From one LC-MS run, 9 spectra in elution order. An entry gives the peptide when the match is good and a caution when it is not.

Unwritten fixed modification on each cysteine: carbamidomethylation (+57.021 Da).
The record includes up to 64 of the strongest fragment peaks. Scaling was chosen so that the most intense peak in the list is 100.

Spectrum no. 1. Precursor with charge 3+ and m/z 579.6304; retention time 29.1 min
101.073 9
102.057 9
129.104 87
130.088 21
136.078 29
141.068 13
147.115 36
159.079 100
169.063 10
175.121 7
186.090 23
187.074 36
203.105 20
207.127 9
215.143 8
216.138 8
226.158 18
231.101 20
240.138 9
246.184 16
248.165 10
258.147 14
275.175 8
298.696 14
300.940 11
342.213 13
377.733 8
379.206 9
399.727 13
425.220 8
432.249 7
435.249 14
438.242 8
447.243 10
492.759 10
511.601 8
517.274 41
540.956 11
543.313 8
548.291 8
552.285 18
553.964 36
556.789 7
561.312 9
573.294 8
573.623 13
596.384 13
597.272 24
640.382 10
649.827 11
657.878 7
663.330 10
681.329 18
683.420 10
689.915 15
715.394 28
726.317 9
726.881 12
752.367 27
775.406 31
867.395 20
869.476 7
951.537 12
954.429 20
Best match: DAPKKELSDAENYQK picked at isotope +1
Confidence in the match: 99%
Also possible: none close
Elemental formula: C74H118N20O28 | Protein match: Single-stranded-DNA-specific exonuclease RecJ (recJ, A0AAW8R8G5) | Residues: 732-746 | Protein's organism: Carnobacterium divergens | Precursor neutral mass: 1735.869 Da (M+1 peak) | Residues whose order the peaks leave open: K4-L7
Fragment annotation:
- y1 +K, 147.12
- y2 +Q, 275.18
- y3 +Y, 438.24
- y4 +N, 552.29
- y5 +E, 681.33
- y6 +A, 752.37
- y7 +D, 867.40
- y8 +S, 954.43
- y12^2+, 726.88
- y13^2+ +P, 775.41
- y13^3+, 517.27
- y14^3+ +A, 540.96
- b2 +DA, 187.07
- b8, 869.48
- b8^2+, 435.25
- b9^2+ +D, 492.76
- b12^2+ +AEN, 649.83
- y1-H2O, 129.10
- y1-NH3, 130.09
- y2-NH3, 258.15
- b2-H2O, 169.06
- a2, 159.08
- prec-H2O^3+, 573.29
- prec-NH3^3+, 573.62
- internal-PK, 226.16
- internal-PKKEL, 596.38
- internal-PKKELS, 683.42
- immonium Q, 101.07
- immonium E, 102.06
- immonium Y, 136.08

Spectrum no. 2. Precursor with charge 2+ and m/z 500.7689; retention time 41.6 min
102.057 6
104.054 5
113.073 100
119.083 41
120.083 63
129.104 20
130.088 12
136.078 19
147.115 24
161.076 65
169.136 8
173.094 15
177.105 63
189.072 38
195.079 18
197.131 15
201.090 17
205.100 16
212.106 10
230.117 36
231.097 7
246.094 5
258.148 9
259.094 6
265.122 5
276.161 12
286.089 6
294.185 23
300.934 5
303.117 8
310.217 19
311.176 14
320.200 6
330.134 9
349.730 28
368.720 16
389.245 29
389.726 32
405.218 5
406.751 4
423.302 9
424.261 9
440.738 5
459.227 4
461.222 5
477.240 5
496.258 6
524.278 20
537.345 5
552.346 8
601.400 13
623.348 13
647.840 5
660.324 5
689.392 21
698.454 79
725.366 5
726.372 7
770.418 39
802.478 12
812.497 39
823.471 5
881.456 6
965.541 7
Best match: TQFVTEFK picked at isotope +1
Confidence in the match: 99%
Also possible: none close
Elemental formula: C47H70N10O14 | Protein match: UDP-N-acetylmuramoylalanine--D-glutamate ligase (murD, A0AAW8REG1) | Residues: 317-324 | Protein's organism: Carnobacterium divergens | Precursor neutral mass: 999.523 Da (M+1 peak) | Residues whose order the peaks leave open: T1-Q2, T5-E6
Fragment annotation:
- y1 +K, 147.12
- y2 +F, 294.19
- y4 +TE, 524.28
- y5 +V, 623.35
- y6 +F, 770.42
- b2 +TQ, 230.12
- y1-H2O, 129.10
- y1-NH3, 130.09
- y3-H2O, 405.22
- y7-NH3, 881.46
- y7-H2O^2+, 440.74
- b2-H2O, 212.11
- b4-NH3, 459.23
- internal-FVTE, 477.24
- immonium E, 102.06
- immonium F, 120.08

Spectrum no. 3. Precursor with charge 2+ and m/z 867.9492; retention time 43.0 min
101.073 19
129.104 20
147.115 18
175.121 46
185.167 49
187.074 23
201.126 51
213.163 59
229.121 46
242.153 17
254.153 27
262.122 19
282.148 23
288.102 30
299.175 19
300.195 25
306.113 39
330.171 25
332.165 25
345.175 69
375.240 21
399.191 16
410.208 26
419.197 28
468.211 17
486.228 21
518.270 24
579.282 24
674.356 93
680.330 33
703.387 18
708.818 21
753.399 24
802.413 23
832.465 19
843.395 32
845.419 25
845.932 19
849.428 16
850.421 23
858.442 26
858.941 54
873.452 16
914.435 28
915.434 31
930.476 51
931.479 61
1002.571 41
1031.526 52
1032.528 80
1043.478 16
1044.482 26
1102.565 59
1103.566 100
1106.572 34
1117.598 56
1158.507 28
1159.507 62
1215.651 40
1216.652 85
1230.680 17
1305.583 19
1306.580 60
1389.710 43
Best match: GMRPWPGAYTTLGGNR picked at isotope +1
Confidence in the match: 30%
Also possible: none close
Precursor neutral mass: 1733.884 Da (M+1 peak)
Fragment annotation:
- y1 +R, 175.12
- y11, 1106.57
- y13 +PW, 1389.71
- b3 +GMR, 345.18
- prec-H2O^2+, 858.44
- prec-H2O^2+ iso1, 858.94

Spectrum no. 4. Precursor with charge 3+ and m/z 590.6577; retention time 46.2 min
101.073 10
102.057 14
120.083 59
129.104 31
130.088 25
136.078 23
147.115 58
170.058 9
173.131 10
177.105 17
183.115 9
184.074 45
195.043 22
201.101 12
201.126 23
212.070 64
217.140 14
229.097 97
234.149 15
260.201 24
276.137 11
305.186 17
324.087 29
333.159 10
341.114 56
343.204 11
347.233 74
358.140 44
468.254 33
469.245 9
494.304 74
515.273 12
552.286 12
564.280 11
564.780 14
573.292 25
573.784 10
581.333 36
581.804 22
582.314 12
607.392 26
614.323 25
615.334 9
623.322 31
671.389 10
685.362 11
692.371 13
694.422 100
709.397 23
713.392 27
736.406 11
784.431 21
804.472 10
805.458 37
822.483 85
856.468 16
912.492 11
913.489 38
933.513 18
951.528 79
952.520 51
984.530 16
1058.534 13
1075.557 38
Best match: LGKAEDVAAGFQIYASK picked at isotope +2
Confidence in the match: 99%
Also possible: none close
Elemental formula: C80H126N20O25 | Protein match: ATP synthase gamma chain (atpG, A0AAW8R6J2) | Residues: 33-49 | Protein's organism: Carnobacterium divergens | Precursor neutral mass: 1768.951 Da (M+2 peak) | Residues whose order the peaks leave open: L1-D6
Fragment annotation:
- y1 +K, 147.12
- y2 +S, 234.15
- y3 +A, 305.19
- y4 +Y, 468.25
- y5 +I, 581.33
- y6 +Q, 709.40
- y7 +F, 856.47
- y8 +G, 913.49
- y9 +A, 984.53
- b6, 614.32
- b7 +V, 713.39
- b8 +A, 784.43
- b10 +AG, 912.49
- y1-H2O, 129.10
- y1-NH3, 130.09
- y6-NH3, 692.37
- internal-AGF, 276.14
- internal-GFQ, 333.16
- internal-FQIY, 552.29
- immonium Q, 101.07
- immonium E, 102.06
- immonium F, 120.08
- immonium Y, 136.08

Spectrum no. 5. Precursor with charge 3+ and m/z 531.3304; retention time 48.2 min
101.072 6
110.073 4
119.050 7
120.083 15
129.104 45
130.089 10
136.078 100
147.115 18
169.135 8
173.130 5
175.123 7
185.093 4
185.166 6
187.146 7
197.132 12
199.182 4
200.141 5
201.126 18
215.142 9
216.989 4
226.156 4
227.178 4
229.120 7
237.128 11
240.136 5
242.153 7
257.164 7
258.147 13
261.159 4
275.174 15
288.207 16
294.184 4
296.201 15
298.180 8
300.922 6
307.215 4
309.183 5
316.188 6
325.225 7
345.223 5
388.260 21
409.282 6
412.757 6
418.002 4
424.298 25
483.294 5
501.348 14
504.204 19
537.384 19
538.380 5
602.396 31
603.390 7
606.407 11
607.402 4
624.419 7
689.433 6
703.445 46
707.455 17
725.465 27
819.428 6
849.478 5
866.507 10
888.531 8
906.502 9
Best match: KPVVISTYTTLLQK picked at isotope +1
Confidence in the match: 99%
Also possible: none close
Elemental formula: C74H127N17O21 | Protein match: 3'-5' exonuclease DinG (dinG, A0A7Z8CY97) | Residues: 311-324 | Protein's organism: Carnobacterium divergens | Precursor neutral mass: 1590.969 Da (M+1 peak) | Residues whose order the peaks leave open: K1-P2
Fragment annotation:
- y1 +K, 147.12
- y2 +Q, 275.17
- y3 +L, 388.26
- y4 +L, 501.35
- y5 +T, 602.40
- y6 +T, 703.45
- y7 +Y, 866.51
- b2 +KP, 226.16
- b3 +V, 325.23
- b4 +V, 424.30
- b5 +I, 537.38
- b6 +S, 624.42
- b7 +T, 725.47
- b8 +Y, 888.53
- y1-H2O, 129.10
- y1-NH3, 130.09
- y2-H2O, 257.16
- y2-NH3, 258.15
- y7-NH3, 849.48
- b3-H2O, 307.22
- b6-H2O, 606.41
- b7-H2O, 707.46
- internal-PV-CO, 169.14
- internal-IS-CO, 173.13
- internal-TL-CO, 187.15
- internal-PV, 197.13
- internal-LL-CO, 199.18
- internal-IS, 201.13
- internal-TL, 215.14
- internal-LL, 227.18
- internal-LQ, 242.15
- internal-PVV, 296.20
- immonium Q, 101.07
- immonium Y, 136.08

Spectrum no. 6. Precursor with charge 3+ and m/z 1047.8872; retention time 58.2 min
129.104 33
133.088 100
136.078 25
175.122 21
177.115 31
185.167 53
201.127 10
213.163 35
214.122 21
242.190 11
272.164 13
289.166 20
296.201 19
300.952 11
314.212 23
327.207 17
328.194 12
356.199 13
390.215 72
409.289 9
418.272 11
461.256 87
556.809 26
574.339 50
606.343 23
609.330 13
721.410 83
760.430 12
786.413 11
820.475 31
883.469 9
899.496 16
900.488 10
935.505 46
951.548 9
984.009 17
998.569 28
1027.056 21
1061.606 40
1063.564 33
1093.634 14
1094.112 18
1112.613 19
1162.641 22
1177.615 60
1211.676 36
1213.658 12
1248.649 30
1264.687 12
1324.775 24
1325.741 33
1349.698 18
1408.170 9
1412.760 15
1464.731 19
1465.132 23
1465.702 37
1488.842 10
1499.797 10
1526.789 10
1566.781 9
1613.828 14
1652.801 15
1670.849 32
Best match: LKQATDELVNVIYSTDTANQDVFLATNR picked at isotope +2
Confidence in the match: 99%
Also possible: none close
Elemental formula: C136H219N37O48 | Protein match: DNA topoisomerase 4 subunit A (parC, A0AAW8RC34) | Residues: 640-667 | Protein's organism: Carnobacterium divergens | Precursor neutral mass: 3140.640 Da (M+2 peak) | Residues whose order the peaks leave open: L1-K2, Q3-E7, S14-T15
Fragment annotation:
- y1 +R, 175.12
- y2 +N, 289.17
- y3 +T, 390.22
- y4 +A, 461.26
- y5 +L, 574.34
- y6 +F, 721.41
- y7 +V, 820.48
- y8 +D, 935.51
- y9 +Q, 1063.56
- y10 +N, 1177.62
- y11 +A, 1248.65
- y12 +T, 1349.70
- y13 +D, 1464.73
- y15 +ST, 1652.80
- b2 +LK, 242.19
- b7, 786.41
- b8 +L, 899.50
- b9 +V, 998.57
- b10 +N, 1112.61
- b10^2+, 556.81
- b11 +V, 1211.68
- b11^2+, 606.34
- b12 +I, 1324.78
- b3-NH3^2+, 177.12
- internal-LV-CO, 185.17
- internal-LV, 213.16
- internal-VN, 214.12
- internal-LVN, 327.21
- immonium Y, 136.08

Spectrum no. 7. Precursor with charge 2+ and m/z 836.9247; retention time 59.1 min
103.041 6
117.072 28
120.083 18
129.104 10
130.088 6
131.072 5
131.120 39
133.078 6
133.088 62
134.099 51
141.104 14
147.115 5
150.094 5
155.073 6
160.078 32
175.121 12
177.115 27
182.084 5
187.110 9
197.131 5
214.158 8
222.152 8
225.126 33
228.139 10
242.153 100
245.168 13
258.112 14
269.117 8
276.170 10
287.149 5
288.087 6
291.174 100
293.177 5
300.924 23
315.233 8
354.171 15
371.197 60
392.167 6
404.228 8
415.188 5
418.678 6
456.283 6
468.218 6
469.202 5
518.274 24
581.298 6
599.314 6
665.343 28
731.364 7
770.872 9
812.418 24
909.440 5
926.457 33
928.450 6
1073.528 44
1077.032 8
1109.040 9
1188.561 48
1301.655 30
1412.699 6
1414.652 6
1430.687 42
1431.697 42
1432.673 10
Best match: LQELDFNFFNQTR picked at isotope +1
Confidence in the match: 99%
Also possible: none close
Elemental formula: C76H110N20O23 | Precursor neutral mass: 1671.835 Da (M+1 peak) | Residues whose order the peaks leave open: L1-Q2
Fragment annotation:
- y1 +R, 175.12
- y2 +T, 276.17
- y3 +Q, 404.23
- y4 +N, 518.27
- y5 +F, 665.34
- y6 +F, 812.42
- y7 +N, 926.46
- y8 +F, 1073.53
- y9 +D, 1188.56
- y10 +L, 1301.66
- y11 +E, 1430.69
- b2 +LQ, 242.15
- b3 +E, 371.20
- b5 +LD, 599.31
- y7-NH3, 909.44
- y12-H2O^2+, 770.87
- b2-NH3, 225.13
- b3-NH3, 354.17
- b5-H2O, 581.30
- a2, 214.16
- internal-QE, 258.11
- immonium F, 120.08
- y11 iso1, 1431.70

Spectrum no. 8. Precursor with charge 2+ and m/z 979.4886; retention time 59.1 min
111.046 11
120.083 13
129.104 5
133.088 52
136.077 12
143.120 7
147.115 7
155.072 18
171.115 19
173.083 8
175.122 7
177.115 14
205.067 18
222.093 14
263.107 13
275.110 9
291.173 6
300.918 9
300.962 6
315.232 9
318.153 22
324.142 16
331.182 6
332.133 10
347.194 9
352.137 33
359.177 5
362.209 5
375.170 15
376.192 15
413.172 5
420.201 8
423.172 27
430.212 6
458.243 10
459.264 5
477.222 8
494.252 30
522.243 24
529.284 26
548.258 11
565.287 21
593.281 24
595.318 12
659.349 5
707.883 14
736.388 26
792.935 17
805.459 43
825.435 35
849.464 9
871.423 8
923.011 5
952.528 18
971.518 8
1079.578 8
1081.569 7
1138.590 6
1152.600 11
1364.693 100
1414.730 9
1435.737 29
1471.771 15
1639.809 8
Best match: AVM[+15.9949]GFAPDAEFPLTFAEK picked at isotope +1
Confidence in the match: 99%
Also possible: none close
Elemental formula: C91H133N19O27S | Precursor neutral mass: 1956.963 Da (M+1 peak) | Residues whose order the peaks leave open: A1-V2, P7-D8, P12-L13, T14-F15, A16-E17
Fragment annotation:
- y1 +K, 147.12
- y3 +AE, 347.19
- y5 +TF, 595.32
- y7 +PL, 805.46
- y8 +F, 952.53
- y9 +E, 1081.57
- y10 +A, 1152.60
- y12 +PD, 1364.69
- y13 +A, 1435.74
- y15 +GF, 1639.81
- b2 +AV, 171.12
- b3 +M[+15.9949], 318.15
- b4 +G, 375.17
- b5 +F, 522.24
- b6 +A, 593.28
- y1-H2O, 129.10
- b5-CH4SO, 458.24
- b6-CH4SO, 529.28
- a2, 143.12
- a5, 494.25
- a6, 565.29
- internal-M[+15.9949]G, 205.07
- internal-M[+15.9949]GF, 352.14
- internal-LTF, 362.21
- internal-PDAE, 413.17
- internal-M[+15.9949]GFA, 423.17
- internal-FPLT, 459.26
- internal-PLTFAE, 659.35
- immonium F, 120.08

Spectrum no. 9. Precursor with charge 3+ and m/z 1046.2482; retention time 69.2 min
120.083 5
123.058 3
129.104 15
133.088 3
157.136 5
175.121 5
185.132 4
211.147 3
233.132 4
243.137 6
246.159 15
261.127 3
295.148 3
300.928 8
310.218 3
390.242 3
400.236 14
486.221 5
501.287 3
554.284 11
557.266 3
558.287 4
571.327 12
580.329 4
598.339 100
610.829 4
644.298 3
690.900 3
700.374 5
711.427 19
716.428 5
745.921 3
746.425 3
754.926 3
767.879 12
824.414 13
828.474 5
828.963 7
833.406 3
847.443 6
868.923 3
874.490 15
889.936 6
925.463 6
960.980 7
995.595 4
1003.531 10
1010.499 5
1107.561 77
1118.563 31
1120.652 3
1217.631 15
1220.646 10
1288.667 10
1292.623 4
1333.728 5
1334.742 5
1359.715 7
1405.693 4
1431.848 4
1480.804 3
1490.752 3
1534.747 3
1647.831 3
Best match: IEDSLKPIVLGNTQFFLLPYFEPIDAR picked at isotope +1
Confidence in the match: 99%
Also possible: none close
Elemental formula: C149H227N33O41 | Protein match: Nuclease SbcCD subunit D (sbcD, A0A2R7ZZT4) | Residues: 109-135 | Protein's organism: Carnobacterium divergens | Precursor neutral mass: 3135.723 Da (M+1 peak) | Residues whose order the peaks leave open: I1-E2, D3-L5, K6-V9, L10-T13, P23-D25
Fragment annotation:
- y1 +R, 175.12
- y2 +A, 246.16
- y5 +PID, 571.33
- y6 +E, 700.37
- y7 +F, 847.44
- y8 +Y, 1010.50
- y9 +P, 1107.56
- y9^2+, 554.28
- y10 +L, 1220.65
- y10^2+, 610.83
- y11 +L, 1333.73
- y12 +F, 1480.80
- b2 +IE, 243.14
- b5 +DSL, 558.29
- b9, 995.60
- b13^2+, 690.90
- b14^2+ +Q, 754.93
- b14-H2O^2+, 745.92
- internal-PIV, 310.22
- immonium F, 120.08
- b14-H2O^2+ iso1, 746.43
- y11 iso1, 1334.74

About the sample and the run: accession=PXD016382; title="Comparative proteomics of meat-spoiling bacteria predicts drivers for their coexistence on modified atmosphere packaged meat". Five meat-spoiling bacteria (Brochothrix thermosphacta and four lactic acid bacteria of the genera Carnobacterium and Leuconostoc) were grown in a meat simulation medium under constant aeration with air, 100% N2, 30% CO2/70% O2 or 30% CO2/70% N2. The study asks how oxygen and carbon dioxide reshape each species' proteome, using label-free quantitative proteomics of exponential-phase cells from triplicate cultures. Conditions of this sample: material: bacterial cells; medium: meat simulation medium; time: exponential growth phase. Protein cleavage by trypsin. Acquired on Q Exactive HF-X with HCD.